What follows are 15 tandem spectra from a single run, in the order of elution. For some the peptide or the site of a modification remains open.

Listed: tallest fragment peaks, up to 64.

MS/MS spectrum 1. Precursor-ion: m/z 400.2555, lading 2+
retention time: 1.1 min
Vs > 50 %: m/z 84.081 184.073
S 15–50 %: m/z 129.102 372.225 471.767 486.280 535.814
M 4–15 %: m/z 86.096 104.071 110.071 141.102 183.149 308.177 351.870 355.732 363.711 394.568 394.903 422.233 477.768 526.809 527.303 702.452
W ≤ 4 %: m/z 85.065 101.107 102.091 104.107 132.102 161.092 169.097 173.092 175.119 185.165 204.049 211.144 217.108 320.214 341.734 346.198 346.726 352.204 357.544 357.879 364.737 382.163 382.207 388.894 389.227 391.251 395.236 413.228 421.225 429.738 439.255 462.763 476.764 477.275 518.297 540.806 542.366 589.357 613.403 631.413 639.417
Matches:
#1 PAKKITAA 90%
PTMs: none; Molecular formula: C36H66N10O10; Error: +0.1 ppm; Taxon: Homo sapiens; Measured neutral mass: 798.496 Da
Peak annotations: 84.08: imm K-NH3; 86.10: imm L/I; 702.45: y7; 355.73: b7(2+); 141.10: a2; 631.41: y6; 169.10: b2; 613.40: y6-H2O; 161.09: y2; 101.11: imm K; 320.21: b6(2+); 346.73: b7-H2O(2+); 391.25: precursor-H2O(2+); 639.42: b6

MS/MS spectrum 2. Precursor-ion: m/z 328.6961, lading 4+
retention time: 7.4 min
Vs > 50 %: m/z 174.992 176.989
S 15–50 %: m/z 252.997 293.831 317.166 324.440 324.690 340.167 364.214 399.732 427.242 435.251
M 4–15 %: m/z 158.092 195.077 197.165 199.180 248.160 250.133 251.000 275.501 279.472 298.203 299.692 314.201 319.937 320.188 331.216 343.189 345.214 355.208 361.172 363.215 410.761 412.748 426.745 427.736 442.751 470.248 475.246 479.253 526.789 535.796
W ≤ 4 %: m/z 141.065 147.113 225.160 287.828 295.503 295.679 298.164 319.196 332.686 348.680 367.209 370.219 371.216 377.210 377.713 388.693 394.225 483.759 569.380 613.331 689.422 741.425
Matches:
#1 KLLSEKEVHTK 90%
PTMs: none; Molecular formula: C58H102N16O18; Error: -0.4 ppm; Taxon: Homo sapiens; Measured neutral mass: 1310.755 Da
Peak annotations: 324.69: precursor-NH3(4+) isotope; 324.44: precursor-NH3(4+); 479.25: y8(2+); 535.80: y9(2+); 248.16: y2; 470.25: y8-H2O(2+); 526.79: y9-H2O(2+); 613.33: y5; 371.22: y6(2+); 147.11: y1; 225.16: b2-NH3; 741.43: y6; 298.16: y5-H2O(2+); 367.21: y3-H2O

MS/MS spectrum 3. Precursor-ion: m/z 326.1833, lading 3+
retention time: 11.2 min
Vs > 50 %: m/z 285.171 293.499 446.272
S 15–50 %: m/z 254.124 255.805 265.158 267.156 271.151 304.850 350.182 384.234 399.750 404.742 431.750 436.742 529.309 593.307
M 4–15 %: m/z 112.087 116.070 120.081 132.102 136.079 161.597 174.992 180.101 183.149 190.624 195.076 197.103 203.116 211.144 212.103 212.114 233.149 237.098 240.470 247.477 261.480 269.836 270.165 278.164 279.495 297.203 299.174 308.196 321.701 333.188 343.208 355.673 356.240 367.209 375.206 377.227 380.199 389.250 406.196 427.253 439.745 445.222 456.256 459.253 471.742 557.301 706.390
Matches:
#1 NRLM[Oxidation]GRTL 99%
PTMs: oxidation on M4; Molecular formula: C39H73N15O12S; Error: -0.3 ppm; Taxon: Homo sapiens; Measured neutral mass: 975.528 Da
Peak annotations: 446.27: y4; 271.15: b2; 254.12: b2-NH3; 304.85: precursor-CH4SO(3+); 384.23: b3; 431.75: y7(2+); 399.75: y7-CH4SO(2+); 529.31: y5-CH4SO; 593.31: y5; 233.15: y2; 136.08: b2(2+); 356.24: a3; 367.21: b3-NH3; 112.09: imm R-NH3; 389.25: y3; 132.10: y1; 706.39: y6

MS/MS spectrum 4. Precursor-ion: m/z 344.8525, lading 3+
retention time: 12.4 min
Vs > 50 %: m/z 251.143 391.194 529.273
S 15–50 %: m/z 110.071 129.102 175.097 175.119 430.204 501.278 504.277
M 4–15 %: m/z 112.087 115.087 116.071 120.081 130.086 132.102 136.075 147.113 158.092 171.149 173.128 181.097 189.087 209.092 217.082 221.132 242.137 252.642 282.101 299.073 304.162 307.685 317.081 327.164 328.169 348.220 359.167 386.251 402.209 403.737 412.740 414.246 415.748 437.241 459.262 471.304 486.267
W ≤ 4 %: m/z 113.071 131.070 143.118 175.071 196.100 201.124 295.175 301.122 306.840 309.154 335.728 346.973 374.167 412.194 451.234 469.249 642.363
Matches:
#1 DSRAVLSER 99%
PTMs: none; Molecular formula: C41H73N15O16; Error: -0.3 ppm; Taxon: Homo sapiens; Measured neutral mass: 1031.536 Da
Peak annotations: 391.19: y3; 529.27: b5; 504.28: y4; 175.12: y1; 430.20: b4; 501.28: a5; 359.17: b3; 304.16: y2; 402.21: a4; 459.26: y8(2+); 486.27: y4-H2O; 414.25: internal SRAV; 217.08: internal SE; 158.09: y1-NH3; 112.09: imm R-NH3; 189.09: internal SE-CO; 252.64: y4(2+); 173.13: internal LS-CO; 415.75: y7(2+); 412.19: b4-H2O; 175.07: a2; 642.36: b6; 201.12: internal LS; 196.10: y3(2+); 374.17: y3-NH3

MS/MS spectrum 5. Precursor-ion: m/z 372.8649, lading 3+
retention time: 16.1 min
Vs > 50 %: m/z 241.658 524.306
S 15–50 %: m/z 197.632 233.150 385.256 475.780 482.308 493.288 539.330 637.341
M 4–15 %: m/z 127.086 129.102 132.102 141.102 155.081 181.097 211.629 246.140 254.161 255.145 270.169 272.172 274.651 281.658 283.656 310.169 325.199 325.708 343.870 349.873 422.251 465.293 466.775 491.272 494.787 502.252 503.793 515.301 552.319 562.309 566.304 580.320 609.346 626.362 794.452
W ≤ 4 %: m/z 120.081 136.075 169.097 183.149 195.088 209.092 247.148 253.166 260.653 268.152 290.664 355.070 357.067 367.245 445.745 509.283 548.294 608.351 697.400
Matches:
#1 [Gln->pyro-Glu]-QPEEHRPKI 45%
#2 another sequence or form 55%
Measured neutral mass: 1115.573 Da
Peak annotations: 181.10: a2; 132.10: y1; 325.71: y5(2+); 445.75: y7-H2O(2+); 209.09: b2
Probably mixed in: APRPASGPIRP [z=3] - 169.10: b2; 272.17: y2; 325.20: b3; 385.26: y3; 422.25: b4; 482.31: y4; 493.29: b5; 539.33: y5; 580.32: b6; 626.36: y6; 637.34: b7; 697.40: y7; 794.45: y8

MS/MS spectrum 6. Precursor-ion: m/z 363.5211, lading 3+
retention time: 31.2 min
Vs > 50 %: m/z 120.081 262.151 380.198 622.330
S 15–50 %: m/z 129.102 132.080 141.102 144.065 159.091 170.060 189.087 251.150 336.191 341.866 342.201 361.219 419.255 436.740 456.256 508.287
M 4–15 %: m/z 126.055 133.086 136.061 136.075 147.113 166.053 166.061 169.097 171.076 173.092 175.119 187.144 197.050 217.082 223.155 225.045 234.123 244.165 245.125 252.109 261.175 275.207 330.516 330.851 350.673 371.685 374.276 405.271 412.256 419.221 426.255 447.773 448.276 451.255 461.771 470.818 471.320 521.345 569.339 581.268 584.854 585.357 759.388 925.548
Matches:
#1 DTLHNFVSR 99%
PTMs: none; Molecular formula: C47H73N15O15; Error: +0.4 ppm; Taxon: Homo sapiens; Measured neutral mass: 1087.541 Da
Peak annotations: 120.08: imm F; 262.15: y2; 622.33: y5; 380.20: y6(2+); 189.09: a2; 361.22: y3; 251.15: internal LH; 436.74: y7(2+); 508.29: y4; 175.12: y1; 759.39: y6; 223.16: internal LH-CO; 245.13: y2-NH3; 252.11: internal HN; 217.08: b2; 371.69: y6-NH3(2+); 581.27: b5

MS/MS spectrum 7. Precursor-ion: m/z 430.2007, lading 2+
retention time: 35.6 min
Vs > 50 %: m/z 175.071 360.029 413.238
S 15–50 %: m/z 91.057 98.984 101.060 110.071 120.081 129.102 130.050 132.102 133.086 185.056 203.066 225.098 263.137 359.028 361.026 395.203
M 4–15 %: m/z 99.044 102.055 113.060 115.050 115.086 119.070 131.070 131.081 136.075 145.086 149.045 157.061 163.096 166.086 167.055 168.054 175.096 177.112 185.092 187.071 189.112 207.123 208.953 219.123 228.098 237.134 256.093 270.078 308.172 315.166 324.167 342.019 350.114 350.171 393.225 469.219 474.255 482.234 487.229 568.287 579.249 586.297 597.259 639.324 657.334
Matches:
#1 DSAVHSPF 99%
PTMs: none; Molecular formula: C38H54N10O13; Error: -0.4 ppm; Taxon: Homo sapiens; Measured neutral mass: 858.387 Da
Peak annotations: 175.07: a2; 110.07: imm H; 120.08: imm F; 395.20: internal SAVH; 203.07: b2; 263.14: y2; 185.06: b2-H2O; 324.17: internal VHS; 308.17: internal AVH; 256.09: b3-H2O; 657.33: y6; 487.23: y4; 166.09: y1; 350.17: y3; 639.32: y6-H2O; 597.26: b6; 469.22: y4-H2O; 586.30: y5; 568.29: y5-H2O; 579.25: b6-H2O

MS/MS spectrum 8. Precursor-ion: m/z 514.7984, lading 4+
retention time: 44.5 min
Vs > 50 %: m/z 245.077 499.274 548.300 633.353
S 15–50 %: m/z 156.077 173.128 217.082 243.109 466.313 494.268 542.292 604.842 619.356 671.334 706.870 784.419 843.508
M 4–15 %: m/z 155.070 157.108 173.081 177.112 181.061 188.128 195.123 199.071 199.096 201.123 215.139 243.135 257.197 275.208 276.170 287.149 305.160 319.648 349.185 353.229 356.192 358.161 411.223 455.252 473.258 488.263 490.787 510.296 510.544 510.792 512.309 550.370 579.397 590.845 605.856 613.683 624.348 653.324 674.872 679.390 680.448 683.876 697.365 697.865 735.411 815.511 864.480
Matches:
#1 SIKELQFYRNNIFKKK 90%
PTMs: none; Molecular formula: C96H154N26O24; Error: +0.8 ppm; Taxon: Homo sapiens; Measured neutral mass: 2055.164 Da
Peak annotations: 173.13: a2; 619.36: y14(3+); 679.39: y10(2+); 550.37: y4; 697.87: b11(2+) isotope; 697.37: b11(2+); 201.12: b2; 864.48: y13(2+); 510.54: precursor-NH3(4+); 275.21: y2; 510.79: precursor-NH3(4+) isotope; 605.86: y9(2+); 510.30: precursor-H2O(4+); 257.20: y2-H2O

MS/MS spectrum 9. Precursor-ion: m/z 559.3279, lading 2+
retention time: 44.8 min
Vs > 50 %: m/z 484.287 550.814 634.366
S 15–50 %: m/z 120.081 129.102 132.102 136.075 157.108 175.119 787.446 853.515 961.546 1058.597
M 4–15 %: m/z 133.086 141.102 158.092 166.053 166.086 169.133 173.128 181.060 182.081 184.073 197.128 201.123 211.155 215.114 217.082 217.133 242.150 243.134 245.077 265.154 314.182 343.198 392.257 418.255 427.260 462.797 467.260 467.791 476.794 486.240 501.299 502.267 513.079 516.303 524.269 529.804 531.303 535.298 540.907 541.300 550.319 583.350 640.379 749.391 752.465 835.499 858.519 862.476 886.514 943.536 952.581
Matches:
#1 RVLDVGFVGR 99%
PTMs: none; Molecular formula: C50H84N16O13; Error: +0.8 ppm; Taxon: Homo sapiens; Measured neutral mass: 1116.641 Da
Peak annotations: 550.81: precursor-NH3(2+); 634.37: y6; 484.29: b4; 120.08: imm F; 961.55: y9; 175.12: y1; 787.45: b7; 157.11: y1-H2O; 862.48: y8; 943.54: b9; 886.51: b8; 215.11: y2-NH3; 158.09: y1-NH3; 550.32: precursor-H2O(2+); 640.38: b6; 467.26: b4-NH3; 749.39: y7; 314.18: y3-NH3; 858.52: a8; 535.30: y5; 583.35: b5

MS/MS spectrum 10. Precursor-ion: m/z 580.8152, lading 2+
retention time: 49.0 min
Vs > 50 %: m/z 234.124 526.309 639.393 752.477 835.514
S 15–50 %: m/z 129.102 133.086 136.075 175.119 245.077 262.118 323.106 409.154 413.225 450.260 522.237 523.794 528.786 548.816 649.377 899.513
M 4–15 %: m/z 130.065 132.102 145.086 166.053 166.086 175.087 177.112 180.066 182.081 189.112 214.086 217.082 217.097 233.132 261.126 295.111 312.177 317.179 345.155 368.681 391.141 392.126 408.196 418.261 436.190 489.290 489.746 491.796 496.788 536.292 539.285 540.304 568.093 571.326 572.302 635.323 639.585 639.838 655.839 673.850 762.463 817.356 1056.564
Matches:
#1 NFM[Oxidation]LIITHR 99%
PTMs: oxidation on M3; Molecular formula: C52H85N15O13S; Error: -1.2 ppm; Taxon: Homo sapiens; Measured neutral mass: 1159.616 Da
Peak annotations: 752.48: y6; 639.39: y5; 526.31: y4; 234.12: a2; 835.51: y7-CH4SO; 899.51: y7; 409.15: b3; 413.23: y3; 548.82: precursor-CH4SO(2+); 262.12: b2; 175.12: y1; 522.24: b4; 450.26: y7(2+); 523.79: y8(2+); 345.16: b3-CH4SO; 312.18: y2; 418.26: y7-CH4SO(2+); 572.30: precursor-NH3(2+); 491.80: y8-CH4SO(2+); 635.32: b5; 233.13: internal M[Oxidation]L-CO; 295.11: internal FM[Oxidation]; 392.13: b3-NH3; 261.13: internal M[Oxidation]L; 571.33: b5-CH4SO; 408.20: internal FM[Oxidation]L; 391.14: b3-H2O

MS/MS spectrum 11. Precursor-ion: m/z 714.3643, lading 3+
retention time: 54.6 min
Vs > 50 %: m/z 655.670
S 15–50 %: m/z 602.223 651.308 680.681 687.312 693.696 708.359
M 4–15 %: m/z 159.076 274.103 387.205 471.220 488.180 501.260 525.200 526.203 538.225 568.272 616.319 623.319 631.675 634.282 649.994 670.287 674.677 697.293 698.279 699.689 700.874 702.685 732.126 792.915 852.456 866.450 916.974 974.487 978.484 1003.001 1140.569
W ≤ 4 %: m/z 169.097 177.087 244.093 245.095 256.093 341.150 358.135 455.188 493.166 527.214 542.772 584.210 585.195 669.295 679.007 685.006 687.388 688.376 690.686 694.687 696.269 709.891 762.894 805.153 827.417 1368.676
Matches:
#1 APYRERVEFLRPSFTDGT 90%
PTMs: none; Molecular formula: C96H145N27O29; Error: +0.4 ppm; Taxon: Homo sapiens; Measured neutral mass: 2140.071 Da
Peak annotations: 708.36: precursor-H2O(3+); 974.49: b16-NH3(2+); 501.26: b8(2+); 866.45: b14-NH3(2+); 159.08: y2-H2O; 700.87: b11-NH3(2+); 387.21: b6(2+); 1003.00: b17-NH3(2+); 1140.57: y10; 792.92: b13-NH3(2+); 916.97: b15-NH3(2+); 978.48: y16-NH3(2+); 274.10: y3-H2O; 177.09: y2; 762.89: y13(2+); 169.10: b2; 690.69: y17(3+); 1368.68: y12; 827.42: y14(2+)

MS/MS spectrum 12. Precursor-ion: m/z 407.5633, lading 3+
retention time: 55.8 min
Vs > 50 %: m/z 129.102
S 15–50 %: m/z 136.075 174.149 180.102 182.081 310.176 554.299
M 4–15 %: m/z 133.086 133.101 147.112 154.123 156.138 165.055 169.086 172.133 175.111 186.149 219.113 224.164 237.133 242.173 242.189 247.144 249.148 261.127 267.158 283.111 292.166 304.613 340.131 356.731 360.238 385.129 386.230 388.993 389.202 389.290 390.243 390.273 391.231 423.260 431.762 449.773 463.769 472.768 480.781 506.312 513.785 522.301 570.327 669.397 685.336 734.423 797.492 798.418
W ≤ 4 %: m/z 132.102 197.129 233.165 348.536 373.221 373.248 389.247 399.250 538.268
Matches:
#1 IM[Oxidation]YKVFLKY 99%
PTMs: oxidation on M2; Molecular formula: C61H93N11O13S; Error: +0.5 ppm; Taxon: Homo sapiens; Measured neutral mass: 1219.668 Da
Peak annotations: 136.08: imm Y; 310.18: y2; 182.08: y1; 554.30: y8(2+); 386.23: precursor-CH4SO(3+); 798.42: b6; 570.33: y4; 522.30: y8-CH4SO(2+); 292.17: y2-H2O; 423.26: y3; 261.13: b2; 797.49: y6; 669.40: y5; 480.78: y7(2+); 734.42: b6-CH4SO; 391.23: internal YKV; 399.25: y6(2+); 538.27: internal M[Oxidation]YKV; 197.13: b2-CH4SO

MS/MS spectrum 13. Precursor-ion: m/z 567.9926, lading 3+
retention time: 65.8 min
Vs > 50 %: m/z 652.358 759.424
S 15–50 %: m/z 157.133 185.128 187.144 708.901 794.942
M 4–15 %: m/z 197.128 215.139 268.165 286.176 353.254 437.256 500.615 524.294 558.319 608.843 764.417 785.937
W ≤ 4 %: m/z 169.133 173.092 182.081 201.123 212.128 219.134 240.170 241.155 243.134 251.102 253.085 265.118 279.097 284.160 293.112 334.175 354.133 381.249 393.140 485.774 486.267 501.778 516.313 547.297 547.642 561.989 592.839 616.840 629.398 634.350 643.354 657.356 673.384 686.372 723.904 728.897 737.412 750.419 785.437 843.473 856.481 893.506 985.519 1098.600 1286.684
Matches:
#1 LATISTLEAVRGRPFA 99%
PTMs: none; Molecular formula: C76H128N22O22; Error: -0.8 ppm; Taxon: Homo sapiens; Measured neutral mass: 1700.956 Da
Peak annotations: 652.36: y12(2+); 759.42: y14(2+); 708.90: y13(2+); 794.94: y15(2+); 157.13: a2; 185.13: b2; 187.14: internal TI-CO; 608.84: y11(2+); 286.18: b3; 268.17: b3-H2O; 785.94: y15-H2O(2+); 215.14: internal TI; 437.26: y8(2+); 558.32: y10(2+); 197.13: internal TI-H2O; 173.09: internal AT; 750.42: y14-H2O(2+); 561.99: precursor-H2O(3+); 985.52: y9-NH3; 643.35: y12-H2O(2+); 334.18: y3; 856.48: y8-NH3; 1286.68: y12-NH3; 547.30: y5; 501.78: y9(2+); 381.25: b4-H2O; 686.37: y6-NH3; 1098.60: y10-NH3; 201.12: internal IS; 785.44: y7-NH3; 243.13: internal LE

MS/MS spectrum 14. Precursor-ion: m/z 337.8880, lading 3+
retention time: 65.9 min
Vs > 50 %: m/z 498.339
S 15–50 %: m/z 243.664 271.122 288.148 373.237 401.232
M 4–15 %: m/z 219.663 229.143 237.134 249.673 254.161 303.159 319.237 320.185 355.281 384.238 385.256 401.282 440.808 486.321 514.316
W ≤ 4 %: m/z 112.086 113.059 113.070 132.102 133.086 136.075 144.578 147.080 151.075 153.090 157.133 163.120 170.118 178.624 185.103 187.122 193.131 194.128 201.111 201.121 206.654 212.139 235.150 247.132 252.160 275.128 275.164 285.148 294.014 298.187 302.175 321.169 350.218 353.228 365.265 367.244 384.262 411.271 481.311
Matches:
#1 MRLLPRLL 99%
PTMs: none; Molecular formula: C46H86N14O9S; Error: -0.1 ppm; Taxon: Homo sapiens; Measured neutral mass: 1010.642 Da
Peak annotations: 498.34: y4; 401.23: b3; 288.15: b2; 271.12: b2-NH3; 373.24: a3; 249.67: y4(2+); 254.16: internal PR; 401.28: y3; 384.24: b6(2+); 514.32: b4; 440.81: y7(2+); 486.32: a4; 201.12: b3(2+); 481.31: y4-NH3; 144.58: b2(2+); 367.24: internal LPR; 132.10: y1; 384.26: y3-NH3; 112.09: imm R-NH3

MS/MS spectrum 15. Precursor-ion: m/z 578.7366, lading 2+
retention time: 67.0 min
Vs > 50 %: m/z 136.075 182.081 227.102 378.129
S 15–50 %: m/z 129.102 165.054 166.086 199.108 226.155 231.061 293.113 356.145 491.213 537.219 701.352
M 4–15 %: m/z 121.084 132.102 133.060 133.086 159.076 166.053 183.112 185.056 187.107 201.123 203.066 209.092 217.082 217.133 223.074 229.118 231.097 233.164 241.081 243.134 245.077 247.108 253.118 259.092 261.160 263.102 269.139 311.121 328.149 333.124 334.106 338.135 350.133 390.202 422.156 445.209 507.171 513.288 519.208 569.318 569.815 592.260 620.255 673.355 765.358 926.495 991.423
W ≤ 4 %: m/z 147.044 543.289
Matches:
#1 DDFLEPEEY 99%
PTMs: none; Molecular formula: C52H69N9O21; Error: -1.9 ppm; Taxon: Homo sapiens; Measured neutral mass: 1155.459 Da
Peak annotations: 182.08: y1; 136.08: imm Y; 378.13: b3; 227.10: internal EP; 356.15: internal EPE; 537.22: y4; 293.11: y2-H2O; 231.06: b2; 199.11: internal EP-CO; 491.21: b4; 243.13: internal LE; 259.09: internal EE; 338.14: internal EPE-H2O; 233.16: internal FL-CO; 620.26: b5; 261.16: internal FL; 203.07: a2; 519.21: y4-H2O; 350.13: a3; 241.08: internal EE-H2O; 311.12: y2; 209.09: internal EP-H2O; 263.10: internal DF; 592.26: a5; 390.20: internal FLE; 422.16: y3-H2O; 231.10: internal EE-CO

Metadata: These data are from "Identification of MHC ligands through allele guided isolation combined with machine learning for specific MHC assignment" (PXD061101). Species of origin: Homo sapiens. The sample: strain: LP-1; material: cell line MHC class I immunopeptides; extract: 50% acetonitrile C18 elution. Note that the peptides were measured with no protease digestion. MS/MS on Q Exactive, fragmentation by HCD.